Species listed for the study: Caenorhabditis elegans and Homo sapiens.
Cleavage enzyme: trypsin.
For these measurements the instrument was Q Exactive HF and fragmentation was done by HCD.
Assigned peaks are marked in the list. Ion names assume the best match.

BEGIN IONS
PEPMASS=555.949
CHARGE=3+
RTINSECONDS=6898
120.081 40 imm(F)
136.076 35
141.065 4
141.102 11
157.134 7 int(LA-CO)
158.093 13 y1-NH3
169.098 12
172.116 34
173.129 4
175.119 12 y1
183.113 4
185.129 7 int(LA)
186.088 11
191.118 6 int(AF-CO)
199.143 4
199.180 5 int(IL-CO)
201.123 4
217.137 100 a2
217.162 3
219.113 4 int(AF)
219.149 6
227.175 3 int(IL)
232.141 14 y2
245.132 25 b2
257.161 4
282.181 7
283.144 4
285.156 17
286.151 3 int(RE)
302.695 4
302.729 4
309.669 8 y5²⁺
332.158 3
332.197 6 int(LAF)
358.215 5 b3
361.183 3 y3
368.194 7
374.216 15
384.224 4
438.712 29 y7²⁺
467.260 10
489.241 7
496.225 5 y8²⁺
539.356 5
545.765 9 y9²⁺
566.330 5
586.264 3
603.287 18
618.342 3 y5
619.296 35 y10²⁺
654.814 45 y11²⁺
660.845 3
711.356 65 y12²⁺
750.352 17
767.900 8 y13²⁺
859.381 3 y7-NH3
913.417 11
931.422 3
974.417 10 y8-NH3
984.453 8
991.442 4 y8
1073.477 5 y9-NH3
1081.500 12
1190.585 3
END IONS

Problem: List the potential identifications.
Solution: MILAFVDEETREGR (confident, 99%)

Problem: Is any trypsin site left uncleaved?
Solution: No cut occurred after R11, so the count is 1.

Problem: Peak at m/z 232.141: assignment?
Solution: m/z 232.141 is assigned as y2, that is, the last 2 residues (GR), charge 1+.

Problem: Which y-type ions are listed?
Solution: y1, y2, y3, y5, y7, y8, y9, y10, y11, y12 and y13.

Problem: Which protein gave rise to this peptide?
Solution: Calsequestrin (csq-1, Q20203, Caenorhabditis elegans), residues 279 to 292.